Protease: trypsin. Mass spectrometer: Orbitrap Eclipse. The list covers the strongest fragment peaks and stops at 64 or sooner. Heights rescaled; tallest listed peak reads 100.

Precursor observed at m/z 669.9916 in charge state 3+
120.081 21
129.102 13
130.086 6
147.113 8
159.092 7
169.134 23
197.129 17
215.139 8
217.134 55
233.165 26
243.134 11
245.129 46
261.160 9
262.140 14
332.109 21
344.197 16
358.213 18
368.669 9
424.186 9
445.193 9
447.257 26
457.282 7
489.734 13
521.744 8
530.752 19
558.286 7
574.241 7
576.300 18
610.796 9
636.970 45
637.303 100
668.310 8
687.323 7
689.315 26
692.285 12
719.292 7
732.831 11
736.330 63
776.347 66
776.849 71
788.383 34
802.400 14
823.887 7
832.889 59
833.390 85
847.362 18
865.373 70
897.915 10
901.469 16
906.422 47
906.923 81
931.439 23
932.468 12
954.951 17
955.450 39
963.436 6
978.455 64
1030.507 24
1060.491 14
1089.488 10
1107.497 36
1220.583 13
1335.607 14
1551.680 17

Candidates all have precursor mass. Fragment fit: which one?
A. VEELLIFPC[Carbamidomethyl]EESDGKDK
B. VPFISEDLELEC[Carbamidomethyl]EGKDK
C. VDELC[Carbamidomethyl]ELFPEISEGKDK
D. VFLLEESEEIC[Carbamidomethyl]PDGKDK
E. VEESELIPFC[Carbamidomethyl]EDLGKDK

B, i.e. VPFISEDLELEC[Carbamidomethyl]EGKDK. Count the b and y ions that match: 5 for A, 27 for B, 6 for C, 6 for D and 8 for E.

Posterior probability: 0.99
Matched peaks: 147.113 (y1) | 262.140 (y2) | 447.257 (y4) | 576.300 (y5) | 736.330 (y6) | 368.669 (y6++) | 865.373 (y7) | 978.455 (y8) | 489.734 (y8++) | 1107.497 (y9) | 1220.583 (y10) | 610.796 (y10++) | 1335.607 (y11) | 668.310 (y11++) | 732.831 (y12++) | 1551.680 (y13) | 776.347 (y13++) | 832.889 (y14++) | 906.422 (y15++) | 954.951 (y16++) | 636.970 (y16+++) | 197.129 (b2) | 344.197 (b3) | 457.282 (b4) | 788.383 (b7) | 901.469 (b8) | 1030.507 (b9) | 931.439 (b16++) | 129.102 (y1-H2O) | 130.086 (y1-NH3) | 558.286 (y5-H2O) | 847.362 (y7-H2O) | 424.186 (y7-H2O++) | 1089.488 (y9-H2O) | 823.887 (y14-H2O++) | 897.915 (y15-NH3++) | 169.134 (a2) | 215.139 (int LE-CO) | 217.134 (int PF-CO) | 233.165 (int FI-CO) | 243.134 (int LE) | 245.129 (int PF) | 261.160 (int FI) | 332.109 (int SED) | 358.213 (int PFI) | 445.193 (int ISED) | 689.315 (int PFISED) | 120.081 (imm(F)) | 637.303 (y16+++ isotope) | 776.849 (y13++ isotope) | 833.390 (y14++ isotope) | 906.923 (y15++ isotope)